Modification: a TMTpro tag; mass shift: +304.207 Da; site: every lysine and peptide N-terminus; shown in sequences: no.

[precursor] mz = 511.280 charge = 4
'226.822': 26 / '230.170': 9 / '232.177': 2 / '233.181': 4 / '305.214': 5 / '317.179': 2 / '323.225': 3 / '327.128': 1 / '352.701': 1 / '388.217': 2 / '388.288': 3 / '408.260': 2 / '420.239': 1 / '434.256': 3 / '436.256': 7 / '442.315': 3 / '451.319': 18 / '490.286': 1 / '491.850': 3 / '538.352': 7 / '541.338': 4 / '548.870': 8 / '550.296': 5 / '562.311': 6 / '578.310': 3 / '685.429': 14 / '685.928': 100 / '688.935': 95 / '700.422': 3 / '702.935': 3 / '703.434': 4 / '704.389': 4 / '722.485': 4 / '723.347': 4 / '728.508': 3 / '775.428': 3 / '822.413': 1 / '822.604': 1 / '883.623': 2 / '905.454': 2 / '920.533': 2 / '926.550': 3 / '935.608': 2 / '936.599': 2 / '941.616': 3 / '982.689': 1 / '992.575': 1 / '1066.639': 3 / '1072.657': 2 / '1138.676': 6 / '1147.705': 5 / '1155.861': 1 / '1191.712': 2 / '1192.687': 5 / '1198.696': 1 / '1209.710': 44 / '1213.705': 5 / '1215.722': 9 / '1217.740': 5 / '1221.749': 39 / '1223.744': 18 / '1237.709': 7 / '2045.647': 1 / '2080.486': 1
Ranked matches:
1) EQAAAQESANLSSK (good)
Mods: only the fixed ones
Matched intensity: 8%
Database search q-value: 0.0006
Measured neutral mass: 2041.091 Da
Marked peaks:
451.319 → y1
538.352 → y2
434.256 → b1
562.311 → b2
704.389 → b4
775.428 → b5
992.575 → y7-H2O
305.214 → cleaved tag

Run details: Protein digestion was performed with trypsin. Spectra were acquired on Orbitrap Fusion Lumos.